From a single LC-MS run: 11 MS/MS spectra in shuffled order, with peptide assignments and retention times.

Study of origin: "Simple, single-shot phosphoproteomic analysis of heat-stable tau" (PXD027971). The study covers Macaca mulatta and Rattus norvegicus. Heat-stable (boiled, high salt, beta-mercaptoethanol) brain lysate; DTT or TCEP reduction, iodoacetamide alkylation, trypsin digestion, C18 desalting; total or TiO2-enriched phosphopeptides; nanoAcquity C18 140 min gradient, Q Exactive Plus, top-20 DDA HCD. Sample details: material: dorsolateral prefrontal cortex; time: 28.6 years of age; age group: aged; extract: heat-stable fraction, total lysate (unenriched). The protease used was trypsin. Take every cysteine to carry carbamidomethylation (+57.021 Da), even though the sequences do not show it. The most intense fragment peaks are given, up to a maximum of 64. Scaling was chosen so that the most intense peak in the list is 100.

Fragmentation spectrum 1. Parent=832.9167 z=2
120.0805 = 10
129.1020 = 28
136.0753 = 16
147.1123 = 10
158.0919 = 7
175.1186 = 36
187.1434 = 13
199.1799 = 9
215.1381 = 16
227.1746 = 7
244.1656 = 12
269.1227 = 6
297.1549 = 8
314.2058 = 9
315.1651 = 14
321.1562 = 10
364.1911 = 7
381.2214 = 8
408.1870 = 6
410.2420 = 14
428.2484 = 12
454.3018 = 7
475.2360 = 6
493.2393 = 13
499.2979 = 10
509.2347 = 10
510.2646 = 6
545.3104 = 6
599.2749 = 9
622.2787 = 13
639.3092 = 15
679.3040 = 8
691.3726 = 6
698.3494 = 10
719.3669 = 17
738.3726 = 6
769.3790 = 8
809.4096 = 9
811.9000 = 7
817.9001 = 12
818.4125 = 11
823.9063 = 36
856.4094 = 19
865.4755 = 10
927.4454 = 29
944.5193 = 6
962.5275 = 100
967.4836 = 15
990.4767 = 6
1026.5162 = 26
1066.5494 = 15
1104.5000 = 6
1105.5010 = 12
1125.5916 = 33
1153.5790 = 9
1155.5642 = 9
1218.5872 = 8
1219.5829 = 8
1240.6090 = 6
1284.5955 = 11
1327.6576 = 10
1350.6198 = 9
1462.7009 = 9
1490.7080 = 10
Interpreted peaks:
* 136.0753 = immonium Y
* 158.0919 = y1-17
* 175.1186 = y1
* 321.1562 = y2-17
* 364.1911 = b3-17
* 381.2214 = b3
* 408.1870 = y3-17
* 475.2360 = b9-18^2+
* 493.2393 = b4-17
* 510.2646 = b4
* 599.2749 = y5
* 622.2787 = b5-17
* 639.3092 = b5
* 698.3494 = y6
* 738.3726 = b6
* 769.3790 = y7
* 809.4096 = b7
* 823.9063 = precursor-18^2+
* 856.4094 = y8
* 927.4454 = y9
* 967.4836 = b9
* 1026.5162 = y10
* 1066.5494 = b10
* 1125.5916 = a11
* 1153.5790 = b11
* 1155.5642 = y11
* 1240.6090 = b12
* 1284.5955 = y12
* 1327.6576 = b13
* 1462.7009 = a14
* 1490.7080 = b14
First choice: (pyro)-QIREEVASAVSSSYR [99%]
Elution time: 111.4 minutes

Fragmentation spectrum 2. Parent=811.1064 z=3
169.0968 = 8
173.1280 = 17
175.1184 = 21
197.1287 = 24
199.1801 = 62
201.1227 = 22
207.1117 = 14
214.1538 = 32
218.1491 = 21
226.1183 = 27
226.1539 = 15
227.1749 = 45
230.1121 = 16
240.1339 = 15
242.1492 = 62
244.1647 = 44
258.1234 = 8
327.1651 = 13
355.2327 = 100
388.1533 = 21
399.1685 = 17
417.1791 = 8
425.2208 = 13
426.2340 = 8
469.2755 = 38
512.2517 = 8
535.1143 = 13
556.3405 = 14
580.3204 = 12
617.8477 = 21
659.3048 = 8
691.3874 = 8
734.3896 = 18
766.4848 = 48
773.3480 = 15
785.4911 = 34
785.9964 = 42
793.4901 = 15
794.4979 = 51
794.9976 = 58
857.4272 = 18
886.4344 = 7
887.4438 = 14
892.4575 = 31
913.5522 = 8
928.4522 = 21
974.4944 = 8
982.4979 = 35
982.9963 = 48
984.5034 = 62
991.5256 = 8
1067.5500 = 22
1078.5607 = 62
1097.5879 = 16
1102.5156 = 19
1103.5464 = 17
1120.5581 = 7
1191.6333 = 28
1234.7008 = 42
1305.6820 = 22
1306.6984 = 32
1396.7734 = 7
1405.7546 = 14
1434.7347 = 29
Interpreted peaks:
* 199.1801 = a2
* 226.1539 = y2-18
* 227.1749 = b2
* 244.1647 = y2
* 355.2327 = b3
* 417.1791 = internal-PSMT
* 426.2340 = internal-QLPS
* 469.2755 = y4
* 659.3048 = internal-PSMTIE
* 734.3896 = y6
* 892.4575 = y8
* 974.4944 = y9-17
* 982.4979 = y18^2+
* 982.9963 = y18^2+ 13C
* 991.5256 = y9
* 1078.5607 = y10
* 1191.6333 = y11
* 1305.6820 = y12
* 1434.7347 = y13
First choice: LLQLPSMTIENISVSAHQPQPK [99%]
Probable second peptide in the scan: AGIFPSHFPLPAAVAK (2+, m/z 811.95): y2 218.1491, b3 242.1492, y6 556.3405, y8 766.4848, b8 857.4272, y9 913.5522, b13 1306.6984, b14 1405.7546
Elution time: 143.8 minutes

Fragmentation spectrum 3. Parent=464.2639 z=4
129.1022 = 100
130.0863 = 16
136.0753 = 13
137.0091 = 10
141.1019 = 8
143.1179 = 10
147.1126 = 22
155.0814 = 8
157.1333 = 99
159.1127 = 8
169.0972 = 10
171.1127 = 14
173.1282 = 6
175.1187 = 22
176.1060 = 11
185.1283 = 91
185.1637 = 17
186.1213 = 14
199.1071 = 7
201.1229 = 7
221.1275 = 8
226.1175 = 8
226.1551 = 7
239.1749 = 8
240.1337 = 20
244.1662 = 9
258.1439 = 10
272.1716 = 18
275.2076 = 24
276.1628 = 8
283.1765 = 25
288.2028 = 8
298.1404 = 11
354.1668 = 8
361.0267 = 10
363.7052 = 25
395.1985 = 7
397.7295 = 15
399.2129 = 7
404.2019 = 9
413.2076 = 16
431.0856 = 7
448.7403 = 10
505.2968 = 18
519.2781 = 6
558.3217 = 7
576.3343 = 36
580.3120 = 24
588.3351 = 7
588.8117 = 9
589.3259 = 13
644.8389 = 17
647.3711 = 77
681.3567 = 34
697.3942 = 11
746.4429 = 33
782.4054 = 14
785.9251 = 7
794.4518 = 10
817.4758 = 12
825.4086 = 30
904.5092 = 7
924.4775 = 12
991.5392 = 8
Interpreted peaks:
* 129.1022 = y1-18
* 130.0863 = y1-17
* 141.1019 = internal-PA-28
* 143.1179 = internal-AV-28
* 147.1126 = y1
* 155.0814 = internal-PG
* 157.1333 = a2
* 169.0972 = internal-PA
* 171.1127 = internal-AV
* 185.1283 = b2
* 186.1213 = internal-GK
* 226.1551 = internal-KP
* 240.1337 = internal-EK-18
* 258.1439 = internal-EK
* 275.2076 = y2
* 283.1765 = internal-PGK
* 298.1404 = internal-PAE
* 505.2968 = y4
* 558.3217 = y5-18
* 576.3343 = y5
* 580.3120 = internal-PGKPAE
* 644.8389 = y13^2+
* 647.3711 = y6
* 746.4429 = y7
* 785.9251 = y16^2+
* 817.4758 = y8
* 904.5092 = y9
* 991.5392 = y10
First choice: ALVPGKPAESSAVAATEKK [99%]
Elution time: 73.9 minutes

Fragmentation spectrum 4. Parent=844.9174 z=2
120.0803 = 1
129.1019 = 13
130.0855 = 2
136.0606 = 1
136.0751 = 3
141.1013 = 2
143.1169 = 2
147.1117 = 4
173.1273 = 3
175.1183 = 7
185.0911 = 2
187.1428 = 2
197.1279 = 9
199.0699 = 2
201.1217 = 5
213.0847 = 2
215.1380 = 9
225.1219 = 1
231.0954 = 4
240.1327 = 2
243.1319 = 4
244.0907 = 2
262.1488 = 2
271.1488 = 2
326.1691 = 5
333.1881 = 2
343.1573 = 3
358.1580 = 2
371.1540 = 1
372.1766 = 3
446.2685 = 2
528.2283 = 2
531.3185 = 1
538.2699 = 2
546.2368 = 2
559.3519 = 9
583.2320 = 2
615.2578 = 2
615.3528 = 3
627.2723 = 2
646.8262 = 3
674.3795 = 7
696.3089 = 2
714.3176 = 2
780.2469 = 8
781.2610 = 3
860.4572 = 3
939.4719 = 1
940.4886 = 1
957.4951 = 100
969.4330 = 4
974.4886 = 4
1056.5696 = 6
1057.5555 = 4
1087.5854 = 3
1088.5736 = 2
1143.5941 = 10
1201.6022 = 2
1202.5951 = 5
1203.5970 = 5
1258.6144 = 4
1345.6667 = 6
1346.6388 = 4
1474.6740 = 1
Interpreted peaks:
* 175.1183 = y1
* 187.1428 = a2
* 197.1279 = b2-18
* 213.0847 = internal-TE-18
* 215.1380 = b2
* 231.0954 = internal-TE
* 262.1488 = y2
* 326.1691 = b3-18
* 333.1881 = y3
* 446.2685 = y4
* 528.2283 = b5-18
* 546.2368 = b5
* 559.3519 = y5
* 615.2578 = b6-18
* 674.3795 = y6
* 714.3176 = b7-18
* 860.4572 = y8
* 939.4719 = y9-18
* 957.4951 = y9
* 1056.5696 = y10
* 1143.5941 = y11
* 1258.6144 = y12
* 1345.6667 = y13
* 1474.6740 = y14
First choice: LTESDSVPADDILASR [99%]
Elution time: 98.7 minutes

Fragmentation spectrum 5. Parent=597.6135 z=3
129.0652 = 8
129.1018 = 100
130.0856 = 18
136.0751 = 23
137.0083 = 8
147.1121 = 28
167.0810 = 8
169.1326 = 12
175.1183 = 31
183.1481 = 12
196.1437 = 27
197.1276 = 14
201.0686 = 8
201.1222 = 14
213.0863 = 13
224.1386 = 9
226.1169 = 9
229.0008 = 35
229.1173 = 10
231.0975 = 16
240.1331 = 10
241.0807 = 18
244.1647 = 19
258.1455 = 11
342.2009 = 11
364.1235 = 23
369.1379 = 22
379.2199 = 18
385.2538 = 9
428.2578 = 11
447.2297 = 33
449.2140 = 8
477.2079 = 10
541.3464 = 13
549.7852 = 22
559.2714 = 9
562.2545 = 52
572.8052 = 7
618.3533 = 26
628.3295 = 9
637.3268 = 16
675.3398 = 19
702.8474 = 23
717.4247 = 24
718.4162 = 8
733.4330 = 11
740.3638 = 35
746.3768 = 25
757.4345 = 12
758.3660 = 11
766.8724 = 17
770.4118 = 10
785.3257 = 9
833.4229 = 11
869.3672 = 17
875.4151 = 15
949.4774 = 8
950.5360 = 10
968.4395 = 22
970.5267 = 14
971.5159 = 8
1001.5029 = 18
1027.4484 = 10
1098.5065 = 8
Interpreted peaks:
* 175.1183 = y1
* 231.0975 = a2
* 241.0807 = b2-18
* 369.1379 = b3-18
* 447.2297 = y4
* 562.2545 = y5
* 572.8052 = y10^2+
* 637.3268 = y11^2+
* 675.3398 = y6
* 702.8474 = y12^2+
* 746.3768 = y7
* 758.3660 = y13-17^2+
* 766.8724 = y13^2+
* 785.3257 = b6-18
* 875.4151 = y8
* 1027.4484 = b8-18
First choice: EEQMERLEALDANSR [99%]
Elution time: 92.0 minutes

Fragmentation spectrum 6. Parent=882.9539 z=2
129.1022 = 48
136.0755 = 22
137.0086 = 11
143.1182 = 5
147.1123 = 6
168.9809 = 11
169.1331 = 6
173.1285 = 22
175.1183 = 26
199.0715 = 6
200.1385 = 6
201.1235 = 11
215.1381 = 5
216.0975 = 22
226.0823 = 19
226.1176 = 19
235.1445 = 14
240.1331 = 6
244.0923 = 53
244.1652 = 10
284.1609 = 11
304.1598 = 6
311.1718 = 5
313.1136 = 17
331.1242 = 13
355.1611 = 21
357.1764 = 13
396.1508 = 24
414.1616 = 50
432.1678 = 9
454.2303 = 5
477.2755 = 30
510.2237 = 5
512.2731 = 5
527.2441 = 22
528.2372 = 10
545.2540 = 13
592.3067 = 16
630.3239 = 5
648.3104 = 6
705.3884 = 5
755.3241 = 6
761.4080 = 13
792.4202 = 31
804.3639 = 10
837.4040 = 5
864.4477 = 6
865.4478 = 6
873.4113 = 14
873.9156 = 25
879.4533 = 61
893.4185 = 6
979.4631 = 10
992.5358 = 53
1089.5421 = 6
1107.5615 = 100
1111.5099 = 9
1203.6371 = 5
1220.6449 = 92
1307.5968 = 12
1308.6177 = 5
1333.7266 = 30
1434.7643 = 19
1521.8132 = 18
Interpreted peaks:
* 129.1022 = y1-18
* 147.1123 = y1
* 173.1285 = internal-LS-28
* 201.1235 = internal-LS
* 215.1381 = internal-TL
* 216.0975 = a2
* 226.0823 = b2-18
* 244.0923 = b2
* 313.1136 = b3-18
* 331.1242 = b3
* 414.1616 = b4-18
* 432.1678 = b4
* 477.2755 = y4
* 527.2441 = b5-18
* 545.2540 = b5
* 592.3067 = y5
* 705.3884 = y6
* 761.4080 = y14^2+
* 792.4202 = y7
* 879.4533 = y8
* 992.5358 = y9
* 1089.5421 = y10-18
* 1107.5615 = y10
* 1220.6449 = y11
* 1333.7266 = y12
* 1434.7643 = y13
* 1521.8132 = y14
First choice: NESTLLDLSSIDSSRK [99%]
Elution time: 113.6 minutes

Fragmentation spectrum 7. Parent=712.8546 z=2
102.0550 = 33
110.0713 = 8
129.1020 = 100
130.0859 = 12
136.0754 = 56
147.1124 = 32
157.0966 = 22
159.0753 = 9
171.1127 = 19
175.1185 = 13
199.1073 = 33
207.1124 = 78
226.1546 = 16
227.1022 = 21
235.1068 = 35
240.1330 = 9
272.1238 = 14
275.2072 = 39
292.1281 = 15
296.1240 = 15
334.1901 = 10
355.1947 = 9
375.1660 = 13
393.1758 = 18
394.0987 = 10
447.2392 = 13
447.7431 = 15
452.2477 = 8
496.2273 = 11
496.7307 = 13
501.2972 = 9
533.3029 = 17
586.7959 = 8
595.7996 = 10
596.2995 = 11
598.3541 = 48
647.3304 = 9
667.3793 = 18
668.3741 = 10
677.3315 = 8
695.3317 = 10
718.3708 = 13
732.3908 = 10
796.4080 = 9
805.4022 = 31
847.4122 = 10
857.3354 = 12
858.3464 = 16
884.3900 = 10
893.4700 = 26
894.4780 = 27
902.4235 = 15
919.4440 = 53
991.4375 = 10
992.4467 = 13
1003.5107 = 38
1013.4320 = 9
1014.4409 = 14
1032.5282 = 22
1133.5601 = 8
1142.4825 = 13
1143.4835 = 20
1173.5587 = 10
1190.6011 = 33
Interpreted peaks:
* 102.0550 = immonium E
* 129.1020 = y1-18
* 130.0859 = y1-17
* 136.0754 = immonium Y
* 147.1124 = y1
* 159.0753 = internal-GT
* 207.1124 = a2
* 235.1068 = b2
* 275.2072 = y2
* 292.1281 = b3
* 375.1660 = b4-18
* 393.1758 = b4
* 586.7959 = y11-18^2+
* 595.7996 = y11^2+
* 596.2995 = y11^2+ 13C
* 647.3304 = y5
* 677.3315 = y12^2+
* 718.3708 = y6
* 805.4022 = y7
* 902.4235 = y8-17
* 919.4440 = y8
* 1032.5282 = y9
* 1190.6011 = y11
First choice: AYGTLNSAQEDKK [99%]
Elution time: 42.0 minutes

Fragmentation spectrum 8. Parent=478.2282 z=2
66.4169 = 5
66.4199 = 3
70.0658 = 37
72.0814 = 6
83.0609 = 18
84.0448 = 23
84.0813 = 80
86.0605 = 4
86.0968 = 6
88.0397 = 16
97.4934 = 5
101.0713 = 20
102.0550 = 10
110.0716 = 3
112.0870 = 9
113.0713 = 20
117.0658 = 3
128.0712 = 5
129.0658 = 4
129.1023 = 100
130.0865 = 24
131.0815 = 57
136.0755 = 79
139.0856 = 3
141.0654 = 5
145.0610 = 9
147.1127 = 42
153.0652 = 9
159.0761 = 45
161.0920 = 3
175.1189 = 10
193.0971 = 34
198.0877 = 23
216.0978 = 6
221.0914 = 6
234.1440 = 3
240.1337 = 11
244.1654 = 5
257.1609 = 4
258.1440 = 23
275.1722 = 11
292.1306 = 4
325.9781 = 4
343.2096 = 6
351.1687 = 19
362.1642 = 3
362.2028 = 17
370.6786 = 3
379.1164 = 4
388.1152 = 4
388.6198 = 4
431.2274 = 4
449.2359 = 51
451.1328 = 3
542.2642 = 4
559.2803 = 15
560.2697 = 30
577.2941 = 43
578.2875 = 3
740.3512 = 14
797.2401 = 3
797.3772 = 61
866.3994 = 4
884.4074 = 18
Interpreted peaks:
* 84.0448 = immonium Q-17
* 84.0813 = immonium K-17
* 101.0713 = immonium Q
* 117.0658 = internal-SG-28
* 129.1023 = y1-18
* 130.0865 = y1-17
* 131.0815 = a2
* 136.0755 = immonium Y
* 141.0654 = b2-18
* 145.0610 = internal-SG
* 147.1127 = y1
* 159.0761 = b2
* 193.0971 = internal-GY-28
* 198.0877 = b3-18
* 216.0978 = b3
* 221.0914 = internal-GY
* 257.1609 = y2-18
* 258.1440 = y2-17
* 275.1722 = y2
* 292.1306 = internal-YQ
* 362.1642 = y6-17^2+
* 362.2028 = y3
* 370.6786 = y6^2+
* 431.2274 = y4-18
* 449.2359 = y4
* 559.2803 = y5-18
* 560.2697 = y5-17
* 577.2941 = y5
* 740.3512 = y6
* 797.3772 = y7
* 866.3994 = y8-18
* 884.4074 = y8
First choice: ASGYQSSQK [99%]
Elution time: 17.6 minutes

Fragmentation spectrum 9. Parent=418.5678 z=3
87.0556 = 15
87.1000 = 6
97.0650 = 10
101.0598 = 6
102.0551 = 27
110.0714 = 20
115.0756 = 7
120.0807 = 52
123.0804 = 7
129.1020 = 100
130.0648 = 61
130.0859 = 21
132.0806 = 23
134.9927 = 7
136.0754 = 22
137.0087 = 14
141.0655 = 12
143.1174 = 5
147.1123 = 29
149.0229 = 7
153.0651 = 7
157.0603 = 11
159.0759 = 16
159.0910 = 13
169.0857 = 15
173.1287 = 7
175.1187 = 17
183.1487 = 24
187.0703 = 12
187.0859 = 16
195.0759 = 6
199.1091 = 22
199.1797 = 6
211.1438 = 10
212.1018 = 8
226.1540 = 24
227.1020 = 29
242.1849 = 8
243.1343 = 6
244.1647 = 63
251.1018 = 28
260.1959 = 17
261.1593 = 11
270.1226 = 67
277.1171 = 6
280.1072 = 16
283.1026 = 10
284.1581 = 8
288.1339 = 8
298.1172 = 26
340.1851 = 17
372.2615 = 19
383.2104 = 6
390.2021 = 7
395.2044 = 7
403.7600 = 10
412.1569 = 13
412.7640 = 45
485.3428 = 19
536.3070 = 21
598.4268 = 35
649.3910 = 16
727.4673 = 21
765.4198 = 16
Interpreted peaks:
* 87.0556 = immonium N
* 102.0551 = a1
* 129.1020 = y1-18
* 130.0859 = y1-17
* 147.1123 = y1
* 159.0910 = immonium W
* 226.1540 = y2-18
* 244.1647 = y2
* 288.1339 = a2
* 298.1172 = b2-18
* 340.1851 = internal-PEL
* 372.2615 = y3
* 403.7600 = y7-18^2+
* 412.1569 = b3-18
* 412.7640 = y7^2+
* 485.3428 = y4
* 598.4268 = y5
* 727.4673 = y6
First choice: EWNPELIKPK [99%]
Elution time: 95.1 minutes

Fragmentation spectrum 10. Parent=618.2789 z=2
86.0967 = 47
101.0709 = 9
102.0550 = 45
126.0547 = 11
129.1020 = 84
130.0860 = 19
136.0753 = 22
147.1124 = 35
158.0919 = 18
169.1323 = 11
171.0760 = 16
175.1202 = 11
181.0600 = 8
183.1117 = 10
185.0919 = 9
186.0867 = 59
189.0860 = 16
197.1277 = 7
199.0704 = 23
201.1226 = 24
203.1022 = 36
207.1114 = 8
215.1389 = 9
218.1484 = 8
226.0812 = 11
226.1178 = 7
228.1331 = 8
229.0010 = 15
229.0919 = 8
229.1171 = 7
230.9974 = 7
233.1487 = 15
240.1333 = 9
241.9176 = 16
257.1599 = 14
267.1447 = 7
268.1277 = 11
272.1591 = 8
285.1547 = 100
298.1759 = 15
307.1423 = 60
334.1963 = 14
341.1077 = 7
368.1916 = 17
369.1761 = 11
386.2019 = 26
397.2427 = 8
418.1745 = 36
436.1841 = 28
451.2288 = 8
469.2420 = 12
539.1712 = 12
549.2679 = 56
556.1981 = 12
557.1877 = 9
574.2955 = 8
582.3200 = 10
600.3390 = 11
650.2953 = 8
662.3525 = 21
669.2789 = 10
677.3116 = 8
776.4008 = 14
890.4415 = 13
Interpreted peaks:
* 86.0967 = immonium L/I
* 102.0550 = a1
* 129.1020 = y1-18
* 130.0860 = y1-17
* 147.1124 = y1
* 189.0860 = a2
* 199.0704 = b2-18
* 307.1423 = y2
* 418.1745 = y3-18
* 436.1841 = y3
* 549.2679 = y4
* 556.1981 = b5-18
* 557.1877 = b5-17
* 662.3525 = y5
* 669.2789 = b6-18
* 776.4008 = y6
* 890.4415 = y7
First choice: ESENNILECK [90%]
Elution time: 59.3 minutes

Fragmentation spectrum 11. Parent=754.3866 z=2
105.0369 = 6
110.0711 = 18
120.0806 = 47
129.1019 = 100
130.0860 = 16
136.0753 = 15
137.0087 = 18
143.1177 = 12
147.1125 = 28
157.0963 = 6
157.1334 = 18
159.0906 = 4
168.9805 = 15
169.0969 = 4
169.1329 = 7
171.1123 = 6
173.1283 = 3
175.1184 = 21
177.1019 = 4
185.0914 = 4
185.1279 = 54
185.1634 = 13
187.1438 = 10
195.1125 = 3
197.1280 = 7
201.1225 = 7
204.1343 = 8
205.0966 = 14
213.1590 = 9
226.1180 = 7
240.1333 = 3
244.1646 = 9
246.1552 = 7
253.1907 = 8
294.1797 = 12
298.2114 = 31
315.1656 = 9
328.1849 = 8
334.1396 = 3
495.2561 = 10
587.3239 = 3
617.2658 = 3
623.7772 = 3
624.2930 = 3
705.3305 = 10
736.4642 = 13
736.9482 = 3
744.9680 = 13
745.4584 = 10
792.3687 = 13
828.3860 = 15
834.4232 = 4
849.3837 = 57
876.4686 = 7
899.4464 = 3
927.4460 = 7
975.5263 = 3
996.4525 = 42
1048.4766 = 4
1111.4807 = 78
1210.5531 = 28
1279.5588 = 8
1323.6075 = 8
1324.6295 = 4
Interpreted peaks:
* 120.0806 = immonium F
* 143.1177 = internal-AV-28
* 157.1334 = a2
* 171.1123 = internal-AV
* 175.1184 = y1
* 177.1019 = internal-FG-28
* 185.1279 = b2
* 185.1634 = internal-LV-28
* 205.0966 = internal-FG
* 213.1590 = internal-LV
* 246.1552 = y2
* 298.2114 = b3
* 328.1849 = internal-LVD
* 705.3305 = y6
* 792.3687 = y7
* 849.3837 = y8
* 996.4525 = y9
* 1111.4807 = y10
* 1210.5531 = y11
First choice: LALVDFGSCEAVAR [90%]
Elution time: 122.2 minutes